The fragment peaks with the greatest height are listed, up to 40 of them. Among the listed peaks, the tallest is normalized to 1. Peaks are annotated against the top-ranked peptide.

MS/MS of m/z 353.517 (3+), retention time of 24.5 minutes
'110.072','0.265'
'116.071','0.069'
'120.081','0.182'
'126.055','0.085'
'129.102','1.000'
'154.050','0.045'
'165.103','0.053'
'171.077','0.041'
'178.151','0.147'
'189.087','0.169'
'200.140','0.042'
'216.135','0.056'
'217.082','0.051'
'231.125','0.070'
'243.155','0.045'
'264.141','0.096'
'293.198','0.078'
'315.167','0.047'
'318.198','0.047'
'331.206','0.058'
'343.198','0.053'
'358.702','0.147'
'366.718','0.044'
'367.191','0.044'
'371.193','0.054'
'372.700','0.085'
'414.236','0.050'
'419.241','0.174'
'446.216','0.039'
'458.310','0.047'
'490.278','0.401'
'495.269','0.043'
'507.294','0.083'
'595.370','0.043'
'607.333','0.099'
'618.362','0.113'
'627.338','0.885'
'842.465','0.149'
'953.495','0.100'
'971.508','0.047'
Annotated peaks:
110.07	Imm-H
116.07	y1
120.08	Imm-F
189.09	a2
216.14	int. SK
217.08	b2
419.24	y3
490.28	y4
627.34	y5
842.47	y7
953.50	y8-H2O
971.51	y8
Assignment: SESKHAFRP (prob. 99%)
PTMs: none | Molecular formula: C46H71N15O14 | Explained intensity: 48% | Bonds covered: 6 of 8 | Species: Homo sapiens | Precursor neutral mass: 1057.529 Da | Order not fixed by the main ion series: S3-K4, F7-R8

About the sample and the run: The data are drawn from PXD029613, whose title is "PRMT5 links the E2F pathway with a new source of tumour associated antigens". Organism(s): Homo sapiens. Prep note: protease digestion skipped. Note that the instrument was Orbitrap Fusion Lumos.